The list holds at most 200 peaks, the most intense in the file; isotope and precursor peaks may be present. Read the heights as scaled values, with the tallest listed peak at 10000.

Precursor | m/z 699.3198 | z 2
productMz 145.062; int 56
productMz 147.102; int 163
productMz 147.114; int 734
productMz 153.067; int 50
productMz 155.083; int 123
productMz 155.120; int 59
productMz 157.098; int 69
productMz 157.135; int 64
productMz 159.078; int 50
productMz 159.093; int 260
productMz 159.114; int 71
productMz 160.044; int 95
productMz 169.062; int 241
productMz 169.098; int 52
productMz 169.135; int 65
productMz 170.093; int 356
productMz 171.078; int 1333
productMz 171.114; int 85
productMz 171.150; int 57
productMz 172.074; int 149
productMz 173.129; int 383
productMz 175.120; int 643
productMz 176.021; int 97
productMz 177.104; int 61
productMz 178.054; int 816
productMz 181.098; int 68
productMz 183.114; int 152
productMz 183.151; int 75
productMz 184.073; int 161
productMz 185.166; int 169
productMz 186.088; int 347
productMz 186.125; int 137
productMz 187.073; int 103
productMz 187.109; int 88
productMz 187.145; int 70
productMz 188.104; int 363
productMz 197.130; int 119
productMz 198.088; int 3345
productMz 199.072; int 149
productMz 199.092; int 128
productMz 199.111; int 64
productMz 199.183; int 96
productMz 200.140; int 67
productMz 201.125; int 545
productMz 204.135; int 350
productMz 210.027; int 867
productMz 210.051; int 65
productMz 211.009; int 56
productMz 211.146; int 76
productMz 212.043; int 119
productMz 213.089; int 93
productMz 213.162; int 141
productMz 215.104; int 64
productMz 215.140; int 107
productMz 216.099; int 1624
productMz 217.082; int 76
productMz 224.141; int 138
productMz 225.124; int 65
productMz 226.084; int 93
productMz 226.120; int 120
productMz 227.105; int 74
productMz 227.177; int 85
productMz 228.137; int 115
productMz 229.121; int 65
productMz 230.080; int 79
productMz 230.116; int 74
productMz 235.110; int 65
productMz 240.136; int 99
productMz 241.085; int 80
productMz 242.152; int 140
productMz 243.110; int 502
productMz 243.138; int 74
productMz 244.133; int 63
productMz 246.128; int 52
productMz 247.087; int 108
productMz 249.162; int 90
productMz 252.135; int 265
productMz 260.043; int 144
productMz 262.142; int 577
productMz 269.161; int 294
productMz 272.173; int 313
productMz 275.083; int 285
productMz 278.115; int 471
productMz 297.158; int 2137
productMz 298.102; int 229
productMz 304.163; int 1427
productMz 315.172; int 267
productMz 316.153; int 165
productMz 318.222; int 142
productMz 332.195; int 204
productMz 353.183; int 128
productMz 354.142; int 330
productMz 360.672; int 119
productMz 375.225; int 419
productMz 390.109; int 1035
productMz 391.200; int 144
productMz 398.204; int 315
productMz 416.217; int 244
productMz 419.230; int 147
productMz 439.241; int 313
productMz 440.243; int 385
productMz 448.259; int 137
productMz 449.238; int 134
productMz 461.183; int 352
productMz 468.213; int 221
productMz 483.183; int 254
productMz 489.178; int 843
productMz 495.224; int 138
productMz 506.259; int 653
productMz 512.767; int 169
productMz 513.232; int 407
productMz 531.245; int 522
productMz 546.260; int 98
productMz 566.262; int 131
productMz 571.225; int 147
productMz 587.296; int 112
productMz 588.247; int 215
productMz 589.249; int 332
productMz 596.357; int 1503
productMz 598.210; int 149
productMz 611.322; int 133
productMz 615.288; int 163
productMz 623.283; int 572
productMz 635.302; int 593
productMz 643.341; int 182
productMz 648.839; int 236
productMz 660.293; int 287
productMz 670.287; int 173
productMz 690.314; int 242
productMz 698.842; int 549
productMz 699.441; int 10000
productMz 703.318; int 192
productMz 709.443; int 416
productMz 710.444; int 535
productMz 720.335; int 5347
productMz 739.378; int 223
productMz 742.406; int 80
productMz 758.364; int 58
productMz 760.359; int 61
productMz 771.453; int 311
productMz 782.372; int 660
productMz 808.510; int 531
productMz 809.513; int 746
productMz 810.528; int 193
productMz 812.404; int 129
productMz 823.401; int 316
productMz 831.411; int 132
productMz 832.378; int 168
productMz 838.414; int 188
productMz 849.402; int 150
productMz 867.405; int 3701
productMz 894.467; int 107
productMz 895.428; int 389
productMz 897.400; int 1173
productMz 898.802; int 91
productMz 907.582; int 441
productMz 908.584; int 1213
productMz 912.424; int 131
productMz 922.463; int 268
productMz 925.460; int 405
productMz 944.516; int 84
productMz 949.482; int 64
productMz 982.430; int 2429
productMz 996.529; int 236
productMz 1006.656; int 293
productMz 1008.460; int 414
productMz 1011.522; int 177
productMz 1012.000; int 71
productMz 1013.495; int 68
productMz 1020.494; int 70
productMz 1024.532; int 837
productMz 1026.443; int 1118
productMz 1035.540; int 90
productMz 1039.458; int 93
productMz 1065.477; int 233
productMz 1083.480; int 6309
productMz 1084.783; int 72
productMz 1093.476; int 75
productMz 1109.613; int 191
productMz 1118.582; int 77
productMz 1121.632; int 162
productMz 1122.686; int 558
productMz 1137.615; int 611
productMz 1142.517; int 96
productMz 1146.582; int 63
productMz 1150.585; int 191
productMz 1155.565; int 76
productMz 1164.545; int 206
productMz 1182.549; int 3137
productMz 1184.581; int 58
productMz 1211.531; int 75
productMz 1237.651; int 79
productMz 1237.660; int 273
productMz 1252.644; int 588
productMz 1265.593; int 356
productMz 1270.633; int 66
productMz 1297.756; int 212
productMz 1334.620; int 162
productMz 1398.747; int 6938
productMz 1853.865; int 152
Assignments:
mz,ion
175.120,y1 +R
304.163,y2 +E
566.262,y4 +FD
623.283,y5 +G
720.335,y6 +P
360.672,y6++
867.405,y7 +F
982.430,y8 +D
1083.480,y9 +T
1182.549,y10 +V
216.099,b2 +[Carbamidomethyl]-GT
416.217,b4 +VT
531.245,b5 +D
849.402,y7-H2O
1065.477,y9-H2O
1164.545,y10-H2O
1265.593,y11-H2O
198.088,b2-H2O
297.158,b3-H2O
398.204,b4-H2O
513.232,b5-H2O
188.104,a2
690.314,prec-H2O++
155.083,internal PG
173.129,internal TV-CO
183.114,internal TV-H2O
199.072,internal TD-H2O
201.125,internal TV
217.082,internal TD
316.153,internal VTD
199.092,b2-H2O 13C
Best hit: [Carbamidomethyl]-GTVTDFPGFDER, tentative, 55%

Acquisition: Sample organism: Homo sapiens. Proteins were proteolysed with trypsin. Data acquired on Orbitrap Exploris 480. Where isotope peaks gave a fragment's charge, it was converted to its singly charged m/z.